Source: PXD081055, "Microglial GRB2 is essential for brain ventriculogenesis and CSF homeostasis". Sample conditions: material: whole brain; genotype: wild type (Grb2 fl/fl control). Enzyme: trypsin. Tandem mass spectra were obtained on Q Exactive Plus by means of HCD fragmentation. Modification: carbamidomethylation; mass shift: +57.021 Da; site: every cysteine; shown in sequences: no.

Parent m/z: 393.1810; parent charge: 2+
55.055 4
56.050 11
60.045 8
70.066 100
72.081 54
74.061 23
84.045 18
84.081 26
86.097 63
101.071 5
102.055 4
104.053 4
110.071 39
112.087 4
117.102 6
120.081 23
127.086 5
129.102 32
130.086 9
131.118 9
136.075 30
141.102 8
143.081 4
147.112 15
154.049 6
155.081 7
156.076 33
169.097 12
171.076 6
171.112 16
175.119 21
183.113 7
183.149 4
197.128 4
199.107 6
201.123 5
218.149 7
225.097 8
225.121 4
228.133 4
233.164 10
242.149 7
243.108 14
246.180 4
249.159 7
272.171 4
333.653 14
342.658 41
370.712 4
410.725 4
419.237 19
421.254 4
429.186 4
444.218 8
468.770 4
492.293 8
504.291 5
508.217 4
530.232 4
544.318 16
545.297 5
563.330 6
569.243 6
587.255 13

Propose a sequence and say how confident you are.
  TPGTWSH 0.99

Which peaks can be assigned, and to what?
{"60.045": "Imm-S", "70.066": "Imm-P", "74.061": "a1", "110.071": "Imm-H", "156.076": "y1", "171.112": "a2", "199.107": "b2", "225.097": "y2-18", "228.133": "a3", "243.108": "y2", "333.653": "y6-18(2+)", "342.658": "y6(2+)", "429.186": "y3", "530.232": "y4", "569.243": "y5-18", "587.255": "y5"}